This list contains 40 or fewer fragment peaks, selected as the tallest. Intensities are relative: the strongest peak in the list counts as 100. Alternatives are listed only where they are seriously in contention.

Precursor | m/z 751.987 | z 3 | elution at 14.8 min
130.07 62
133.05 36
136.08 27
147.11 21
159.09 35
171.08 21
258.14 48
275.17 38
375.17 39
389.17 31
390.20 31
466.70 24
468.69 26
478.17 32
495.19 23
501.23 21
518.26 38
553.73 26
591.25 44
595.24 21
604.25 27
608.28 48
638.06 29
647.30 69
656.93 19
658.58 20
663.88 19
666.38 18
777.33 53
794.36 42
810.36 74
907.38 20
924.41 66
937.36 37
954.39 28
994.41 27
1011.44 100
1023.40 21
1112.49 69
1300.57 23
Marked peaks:
y2: 275.17
y3: 390.20
y4: 518.26
y5: 647.30
y6: 810.36
y7: 924.41
y8: 1011.44
y9: 1112.49
y11: 1300.57
b4: 495.19
b5: 608.28
b6: 794.36
b7: 954.39
y2-NH3: 258.14
y4-NH3: 501.23
y7-NH3: 907.38
y8-NH3: 994.41
b4-NH3: 478.17
b5-NH3: 591.25
b6-NH3: 777.33
b6-NH3^2: 389.17
b7-NH3: 937.36
b7-H2O^2: 468.69
b8-H2O: 1023.40
imm Y: 136.08
imm W: 159.09
Candidate: QDGH[Carbamidomethyl]LWC[Carbamidomethyl]STTSNYEQDQK [tentative] or [Carbamidomethyl]-QDGHLWC[Carbamidomethyl]STTSNYEQDQK [speculative] or QD[Carbamidomethyl]GHLWC[Carbamidomethyl]STTSNYEQDQK [speculative]

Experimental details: Sample: Homo sapiens. Cleavage enzyme: trypsin. Instrument used: Orbitrap Exploris 480.